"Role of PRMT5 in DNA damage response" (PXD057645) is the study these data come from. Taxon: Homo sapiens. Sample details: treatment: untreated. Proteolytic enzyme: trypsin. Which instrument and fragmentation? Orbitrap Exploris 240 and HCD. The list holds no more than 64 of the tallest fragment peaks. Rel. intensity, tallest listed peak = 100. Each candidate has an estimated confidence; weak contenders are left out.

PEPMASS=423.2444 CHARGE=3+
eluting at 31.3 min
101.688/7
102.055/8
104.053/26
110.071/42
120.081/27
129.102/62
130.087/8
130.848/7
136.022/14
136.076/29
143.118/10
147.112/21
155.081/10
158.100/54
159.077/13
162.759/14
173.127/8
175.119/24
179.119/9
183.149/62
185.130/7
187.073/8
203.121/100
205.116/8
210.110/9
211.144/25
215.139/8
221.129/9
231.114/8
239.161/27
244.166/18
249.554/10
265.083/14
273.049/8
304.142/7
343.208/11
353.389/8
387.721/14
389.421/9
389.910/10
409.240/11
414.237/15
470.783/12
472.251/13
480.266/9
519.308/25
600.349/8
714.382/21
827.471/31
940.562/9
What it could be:
1. MVPLLNKNNPK [0.99]
PTMs: none; Calculated monoisotopic mass: 1266.7118 Da; Precursor error: -0.4 ppm; Matched intensity: 41%; Taxon: Homo sapiens; Neutral mass: 1266.711 Da; Stretches of unproven order: M1-V2
Ion assignments: 104.05 -> imm. M | 129.10 -> y1-18 | 130.09 -> y1-17 | 147.11 -> y1 | 203.12 -> a2 | 231.11 -> b2 | 244.17 -> y2 | 414.24 -> y7^2+ | 470.78 -> y8^2+ | 472.25 -> y4 | 519.31 -> y9^2+ | 600.35 -> y5 | 714.38 -> y6 | 827.47 -> y7 | 940.56 -> y8